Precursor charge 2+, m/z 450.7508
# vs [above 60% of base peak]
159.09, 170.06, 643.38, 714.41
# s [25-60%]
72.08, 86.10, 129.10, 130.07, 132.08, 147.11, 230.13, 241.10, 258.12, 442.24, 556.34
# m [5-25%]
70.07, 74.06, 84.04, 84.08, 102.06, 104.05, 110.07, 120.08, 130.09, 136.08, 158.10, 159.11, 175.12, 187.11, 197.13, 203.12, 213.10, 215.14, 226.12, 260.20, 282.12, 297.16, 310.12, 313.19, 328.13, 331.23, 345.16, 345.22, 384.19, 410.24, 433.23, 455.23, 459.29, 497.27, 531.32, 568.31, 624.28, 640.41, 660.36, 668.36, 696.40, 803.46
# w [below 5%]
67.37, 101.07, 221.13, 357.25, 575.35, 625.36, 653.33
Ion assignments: 147.11 (y1) | 260.20 (y2) | 331.23 (y3) | 459.29 (y4) | 556.34 (y5) | 643.38 (y6) | 714.41 (y7) | 258.12 (b2) | 345.16 (b3) | 129.10 (y1-H2O) | 130.09 (y1-NH3) | 625.36 (y6-H2O) | 313.19 (y6-H2O++) | 696.40 (y7-H2O) | 624.28 (b6-NH3) | 230.13 (a2) | 442.24 (parent-NH3++) | 226.12 (int(PQ)) | 297.16 (int(PQA)) | 384.19 (int(ASPQ)) | 410.24 (int(PQAI)) | 70.07 (imm P) | 84.04 (imm Q-NH3) | 84.08 (imm K-NH3) | 86.10 (imm L/I) | 101.07 (imm Q) | 159.09 (imm W)
Top candidate: WASPQAIK
Match probability: 0.99
Molecular formula: C42H65N11O11
Precursor mass error: +0.6 ppm
Share of listed intensity explained: 58%
Cleavages seen: 7 of 7
Source protein: Multifunctional fusion protein (NEZAVI_LOCUS13741, A0A9P0HP40)
Precursor neutral mass: 899.487 Da
Residues whose order the peaks leave open: none

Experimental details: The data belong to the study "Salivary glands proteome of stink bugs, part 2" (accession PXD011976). Species sampled: Nezara viridula. Digestion: trypsin. The spectra were recorded on Q Exactive Plus.